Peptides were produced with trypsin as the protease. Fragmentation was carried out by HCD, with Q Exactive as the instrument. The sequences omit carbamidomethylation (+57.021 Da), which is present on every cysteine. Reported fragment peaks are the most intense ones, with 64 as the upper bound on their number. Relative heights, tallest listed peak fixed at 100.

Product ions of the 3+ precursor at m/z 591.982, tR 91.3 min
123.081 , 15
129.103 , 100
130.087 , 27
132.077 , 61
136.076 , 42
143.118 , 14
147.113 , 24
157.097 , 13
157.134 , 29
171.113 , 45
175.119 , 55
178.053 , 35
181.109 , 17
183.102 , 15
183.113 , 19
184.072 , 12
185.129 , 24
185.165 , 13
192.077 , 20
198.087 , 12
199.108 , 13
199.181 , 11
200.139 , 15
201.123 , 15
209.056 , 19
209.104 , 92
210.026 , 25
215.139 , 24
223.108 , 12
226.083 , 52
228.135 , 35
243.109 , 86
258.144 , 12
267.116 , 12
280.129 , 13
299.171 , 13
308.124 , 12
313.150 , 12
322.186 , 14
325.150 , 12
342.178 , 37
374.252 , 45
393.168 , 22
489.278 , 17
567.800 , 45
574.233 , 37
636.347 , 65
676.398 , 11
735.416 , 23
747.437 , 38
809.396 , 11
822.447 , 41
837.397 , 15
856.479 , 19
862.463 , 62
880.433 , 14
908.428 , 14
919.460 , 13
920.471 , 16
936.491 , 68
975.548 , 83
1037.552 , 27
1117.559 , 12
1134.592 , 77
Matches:
1. NQVALNPSNTVFDAKR, 99%
Modified residues: none; Chemical formula: C76H124N24O25; Calculated mass: 1772.9169 Da; Explained intensity: 28%; Backbone bonds with an ion: 8 of 15; Neutral mass: 1772.924 Da; Stretches of unproven order: N1-Q2, A4-N6, P7-T10, A14-K15
Annotation:
mz,ion
175.12,y1
226.08,b2-17
243.11,b2
299.17,int. QVA
325.15,b3-17
342.18,b3
374.25,y3
489.28,y4
567.80,y10^2+
636.35,y5
735.42,y6
1117.56,y10-17
1134.59,y10